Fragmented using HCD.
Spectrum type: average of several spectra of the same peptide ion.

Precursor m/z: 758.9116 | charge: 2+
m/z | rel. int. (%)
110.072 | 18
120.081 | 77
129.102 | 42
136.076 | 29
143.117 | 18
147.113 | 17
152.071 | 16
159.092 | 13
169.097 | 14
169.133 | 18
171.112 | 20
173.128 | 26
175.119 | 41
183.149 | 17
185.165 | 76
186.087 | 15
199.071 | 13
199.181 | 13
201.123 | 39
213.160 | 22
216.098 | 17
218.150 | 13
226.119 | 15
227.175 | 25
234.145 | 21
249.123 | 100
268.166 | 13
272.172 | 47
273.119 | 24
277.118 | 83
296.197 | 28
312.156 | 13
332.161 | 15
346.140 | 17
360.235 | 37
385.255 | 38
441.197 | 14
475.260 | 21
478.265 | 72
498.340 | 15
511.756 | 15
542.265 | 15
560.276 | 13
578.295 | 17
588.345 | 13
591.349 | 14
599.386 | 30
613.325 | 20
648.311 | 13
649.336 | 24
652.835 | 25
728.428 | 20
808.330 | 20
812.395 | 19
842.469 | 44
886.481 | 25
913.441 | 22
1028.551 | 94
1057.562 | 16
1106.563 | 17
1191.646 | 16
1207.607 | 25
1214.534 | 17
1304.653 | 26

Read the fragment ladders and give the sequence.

In neutral form, the 2+ precursor at m/z 758.9116 has a mass of 1515.809 Da.

y ions: C-terminus first, starting mass water plus a proton (19.018):
y1 175.119: +156.101 = R
y2 272.172: +97.053 = P
y3 385.255: +113.083 = L/I
y4 498.340: +113.085 = L/I
y5 599.386: +101.046 = T
y6 728.428: +129.042 = E
y7 842.469: +114.041 = N
y8 1028.551: +186.082 = W
y9 1207.607: +179.056 = Y(+15.99)
y10 1304.653: +97.046 = P
How far from the last y ion to MH+? 212.16 = tentatively L/I + V, order unknown

What the steps support is [212.16]PY(ox)WNETLLPR; they leave the rest open. Each L may be isoleucine.

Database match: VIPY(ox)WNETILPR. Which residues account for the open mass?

- VI: calculated 212.152, observed 212.16
Total: 1515.809 Da calculated, 1515.809 Da from the precursor.

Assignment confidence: 99%
Peak assignments:
136.076 Imm-Y
159.092 Imm-W
175.119 y1
185.165 a2
213.160 b2
272.172 y2
385.255 y3
498.340 y4
599.386 y5
652.835 y10 2+
728.428 y6
842.469 y7
1028.551 y8
1207.607 y9
1304.653 y10